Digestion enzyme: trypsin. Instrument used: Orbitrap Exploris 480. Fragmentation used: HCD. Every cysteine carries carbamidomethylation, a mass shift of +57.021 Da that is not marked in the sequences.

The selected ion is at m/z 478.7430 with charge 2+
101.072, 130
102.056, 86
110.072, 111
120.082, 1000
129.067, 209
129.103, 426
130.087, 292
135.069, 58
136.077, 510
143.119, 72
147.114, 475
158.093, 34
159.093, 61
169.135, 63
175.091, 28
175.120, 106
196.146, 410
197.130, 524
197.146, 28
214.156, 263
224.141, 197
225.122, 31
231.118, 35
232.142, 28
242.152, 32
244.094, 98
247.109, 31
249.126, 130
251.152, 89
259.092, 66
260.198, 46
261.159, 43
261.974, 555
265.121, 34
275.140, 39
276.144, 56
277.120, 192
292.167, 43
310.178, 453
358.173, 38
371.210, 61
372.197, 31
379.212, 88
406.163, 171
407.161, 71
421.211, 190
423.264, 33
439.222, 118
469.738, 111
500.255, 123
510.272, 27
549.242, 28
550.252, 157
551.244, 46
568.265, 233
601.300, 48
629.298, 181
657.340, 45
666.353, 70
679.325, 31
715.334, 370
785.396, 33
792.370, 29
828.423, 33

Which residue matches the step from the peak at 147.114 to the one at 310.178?
The residue mass of tyrosine (Y) is 163.063, which matches the gap of 163.064.

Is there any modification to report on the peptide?
None to report.

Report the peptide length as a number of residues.
Number of residues: 7.

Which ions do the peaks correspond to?
a1 101.072, Imm-E 102.056, Imm-F 120.082, y1-H2O 129.103, y1-NH3 130.087, Imm-Y 136.077, y1 147.114, a2 214.156, b2-H2O 224.141, b2 242.152, int. FE-CO 249.126, int. EE 259.092, int. FE 277.120, y2-H2O 292.167, y2 310.178, y5^2 358.173, b3-H2O 371.210, b3-NH3 372.197, int. FEE 406.163, y3-H2O 421.211, y3 439.222, parent-H2O^2 469.738, b4-H2O 500.255, y4-H2O 550.252, y4-NH3 551.244, y4 568.265, b5-H2O 629.298, y5 715.334, y6 828.423

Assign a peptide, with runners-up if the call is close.
QIFEEYK (99%)